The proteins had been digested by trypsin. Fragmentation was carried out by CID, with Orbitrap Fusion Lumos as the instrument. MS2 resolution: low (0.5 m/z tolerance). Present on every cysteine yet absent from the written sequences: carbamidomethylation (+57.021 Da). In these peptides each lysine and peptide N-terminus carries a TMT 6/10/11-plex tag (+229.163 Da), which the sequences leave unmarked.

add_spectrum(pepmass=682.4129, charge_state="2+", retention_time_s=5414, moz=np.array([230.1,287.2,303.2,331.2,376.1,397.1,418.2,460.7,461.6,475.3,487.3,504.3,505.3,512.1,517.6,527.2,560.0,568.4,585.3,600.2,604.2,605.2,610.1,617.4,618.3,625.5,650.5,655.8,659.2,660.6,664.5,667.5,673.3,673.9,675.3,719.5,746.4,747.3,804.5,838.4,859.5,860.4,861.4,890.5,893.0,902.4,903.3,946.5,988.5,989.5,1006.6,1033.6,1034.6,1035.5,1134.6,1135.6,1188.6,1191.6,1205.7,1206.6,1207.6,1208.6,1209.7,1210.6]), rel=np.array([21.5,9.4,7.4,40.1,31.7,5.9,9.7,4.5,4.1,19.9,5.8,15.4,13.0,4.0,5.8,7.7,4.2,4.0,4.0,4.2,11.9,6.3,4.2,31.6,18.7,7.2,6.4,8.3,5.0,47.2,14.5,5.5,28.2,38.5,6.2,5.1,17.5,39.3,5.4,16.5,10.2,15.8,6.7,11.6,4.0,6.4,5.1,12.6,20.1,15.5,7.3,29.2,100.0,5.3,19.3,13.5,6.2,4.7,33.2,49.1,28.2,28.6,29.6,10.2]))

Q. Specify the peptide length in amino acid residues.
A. Peptide length = 8 residues.

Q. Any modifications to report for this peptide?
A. No.

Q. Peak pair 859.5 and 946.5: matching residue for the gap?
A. Between the peaks lies a gap of 87.0, matching serine (S), for which the residue mass is 87.0.

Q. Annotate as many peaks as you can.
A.
y1 376.1
y2 504.3
y3 617.4
y4 746.4
y5 859.5
y6 946.5
y7 1033.6
b1 331.2
b2 418.2
b3 505.3
b5 747.3
b6 860.4
b7 988.5
a1 303.2
precursor-H2O^2 673.3
b6 M+1 861.4
b7 M+1 989.5

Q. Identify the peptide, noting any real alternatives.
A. TSSLELQK
Match probability: 99%

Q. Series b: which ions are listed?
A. b1, b2, b3, b5, b6 and b7.

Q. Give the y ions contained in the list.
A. y1, y2, y3, y4, y5, y6 and y7.